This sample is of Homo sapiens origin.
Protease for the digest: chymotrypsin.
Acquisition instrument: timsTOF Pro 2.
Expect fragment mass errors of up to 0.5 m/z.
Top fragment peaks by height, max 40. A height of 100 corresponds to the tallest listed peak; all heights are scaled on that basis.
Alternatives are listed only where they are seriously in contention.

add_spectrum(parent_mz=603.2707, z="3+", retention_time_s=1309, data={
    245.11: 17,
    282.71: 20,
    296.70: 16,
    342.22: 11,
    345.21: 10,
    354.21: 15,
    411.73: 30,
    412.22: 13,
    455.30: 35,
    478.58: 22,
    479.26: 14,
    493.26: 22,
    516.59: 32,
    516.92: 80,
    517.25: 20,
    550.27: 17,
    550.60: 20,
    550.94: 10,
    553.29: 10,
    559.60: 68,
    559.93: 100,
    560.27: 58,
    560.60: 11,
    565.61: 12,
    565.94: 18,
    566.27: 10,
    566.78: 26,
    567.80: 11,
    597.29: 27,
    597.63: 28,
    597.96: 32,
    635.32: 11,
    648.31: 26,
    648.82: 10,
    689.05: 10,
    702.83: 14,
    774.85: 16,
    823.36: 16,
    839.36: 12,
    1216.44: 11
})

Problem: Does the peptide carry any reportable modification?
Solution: No, nothing to report.

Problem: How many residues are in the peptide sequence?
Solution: Its length is 14 residues.

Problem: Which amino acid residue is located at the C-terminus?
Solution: L/I = leucine or isoleucine.

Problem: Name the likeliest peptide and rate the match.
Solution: GRQLHDDYFYHDEL (very strong)

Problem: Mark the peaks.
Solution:
  823.36 y6
  1216.44 y9
  342.22 b3
  455.30 b4
  296.70 b5²⁺
  354.21 b6²⁺
  411.73 b7²⁺
  493.26 b8²⁺
  566.78 b9²⁺
  648.31 b10²⁺
  478.58 b11³⁺
  516.92 b12³⁺
  559.93 b13³⁺
  597.63 precursor-H2O³⁺

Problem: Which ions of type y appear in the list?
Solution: y6 and y9.

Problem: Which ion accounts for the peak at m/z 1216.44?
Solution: The ion at m/z 1216.44 is y9, corresponding to the last 9 residues (DDYFYHDEL), charge 1+.

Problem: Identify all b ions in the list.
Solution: b3, b4, b5, b6, b7, b8, b9, b10, b11, b12 and b13.

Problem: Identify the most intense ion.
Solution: Peak m/z 559.93 -> b13³⁺: the first 13 residues (GRQLHDDYFYHDE), charge 3+.